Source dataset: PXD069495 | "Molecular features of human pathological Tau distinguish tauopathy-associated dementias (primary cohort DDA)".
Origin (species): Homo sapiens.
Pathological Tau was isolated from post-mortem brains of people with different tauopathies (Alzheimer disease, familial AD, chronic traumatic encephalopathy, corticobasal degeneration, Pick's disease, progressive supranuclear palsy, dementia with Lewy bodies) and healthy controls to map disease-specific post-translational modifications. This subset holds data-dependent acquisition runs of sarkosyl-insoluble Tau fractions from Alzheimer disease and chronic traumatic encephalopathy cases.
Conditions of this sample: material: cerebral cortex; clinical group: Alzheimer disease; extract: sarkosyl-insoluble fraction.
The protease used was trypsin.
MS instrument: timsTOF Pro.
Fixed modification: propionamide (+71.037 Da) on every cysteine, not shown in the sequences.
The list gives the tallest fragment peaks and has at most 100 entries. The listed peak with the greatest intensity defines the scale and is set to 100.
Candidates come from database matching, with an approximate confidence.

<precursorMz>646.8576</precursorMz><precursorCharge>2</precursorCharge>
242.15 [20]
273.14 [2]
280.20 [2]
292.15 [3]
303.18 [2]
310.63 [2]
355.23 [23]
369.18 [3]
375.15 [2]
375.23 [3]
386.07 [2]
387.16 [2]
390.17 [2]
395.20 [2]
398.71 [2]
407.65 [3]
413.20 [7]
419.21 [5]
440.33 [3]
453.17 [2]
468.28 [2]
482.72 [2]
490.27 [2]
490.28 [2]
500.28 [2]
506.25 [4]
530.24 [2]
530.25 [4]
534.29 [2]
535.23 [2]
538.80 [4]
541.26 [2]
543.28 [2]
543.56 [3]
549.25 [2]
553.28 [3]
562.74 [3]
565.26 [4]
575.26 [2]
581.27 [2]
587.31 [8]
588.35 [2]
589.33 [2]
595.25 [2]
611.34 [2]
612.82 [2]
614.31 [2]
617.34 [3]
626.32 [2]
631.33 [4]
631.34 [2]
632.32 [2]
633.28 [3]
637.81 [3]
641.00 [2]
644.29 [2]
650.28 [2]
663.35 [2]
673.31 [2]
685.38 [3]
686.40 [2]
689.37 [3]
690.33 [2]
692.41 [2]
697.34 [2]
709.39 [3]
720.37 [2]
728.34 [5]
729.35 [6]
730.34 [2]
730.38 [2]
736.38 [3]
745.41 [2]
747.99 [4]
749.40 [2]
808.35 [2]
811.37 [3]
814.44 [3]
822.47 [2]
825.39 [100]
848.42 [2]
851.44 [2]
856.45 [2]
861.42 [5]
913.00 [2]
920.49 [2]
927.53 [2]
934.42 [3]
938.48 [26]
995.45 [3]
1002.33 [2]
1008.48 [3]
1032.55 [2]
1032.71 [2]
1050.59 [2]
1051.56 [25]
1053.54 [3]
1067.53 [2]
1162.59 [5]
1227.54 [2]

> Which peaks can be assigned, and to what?
565.26: y4+, 728.34: y5+, 825.39: y6+, 413.20: y6++, 938.48: y7+, 1051.56: y8+, 242.15: b2+, 355.23: b3+, 419.21: y3-NH3+, 808.35: y6-NH3+, 1162.59: y9-NH3+, 390.17: internal PYE

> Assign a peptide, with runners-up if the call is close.
LQIIPYEFNR, probability 0.99

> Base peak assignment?
For m/z 825.39, the assignment is y6+: the last 6 residues (PYEFNR), charge 1+.

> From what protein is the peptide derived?
Receptor-type tyrosine-protein phosphatase alpha (PTPRA, P18433), residues 565 to 574.

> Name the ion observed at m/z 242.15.
What appears at m/z 242.15 is b2+, namely the first 2 residues (LQ), charge 1+.

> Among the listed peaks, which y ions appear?
y4, y5, y6, y7 and y8.